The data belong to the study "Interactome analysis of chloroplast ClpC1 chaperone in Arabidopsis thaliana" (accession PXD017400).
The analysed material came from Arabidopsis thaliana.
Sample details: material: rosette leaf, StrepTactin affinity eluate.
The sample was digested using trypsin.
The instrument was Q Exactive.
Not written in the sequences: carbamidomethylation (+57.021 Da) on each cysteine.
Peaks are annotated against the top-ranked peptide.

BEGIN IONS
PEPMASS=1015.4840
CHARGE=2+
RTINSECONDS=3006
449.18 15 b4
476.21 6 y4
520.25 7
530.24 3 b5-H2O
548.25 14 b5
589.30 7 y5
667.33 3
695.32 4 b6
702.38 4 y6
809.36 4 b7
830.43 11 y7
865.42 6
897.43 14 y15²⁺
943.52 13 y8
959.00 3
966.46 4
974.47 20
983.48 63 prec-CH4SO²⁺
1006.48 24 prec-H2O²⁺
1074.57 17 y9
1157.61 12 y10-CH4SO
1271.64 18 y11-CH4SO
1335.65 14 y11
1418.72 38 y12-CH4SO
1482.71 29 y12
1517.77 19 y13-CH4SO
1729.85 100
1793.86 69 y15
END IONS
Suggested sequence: [Formyl]-AHPDVFNM[Oxidation]MLQILEDGR 85%; anything else 15%
Elemental formula: C87H136N24O28S2 | Theoretical neutral mass: 2028.9397 Da | Explained intensity: 74% | Bonds covered: 11 of 16 | Measured neutral mass: 2028.953 Da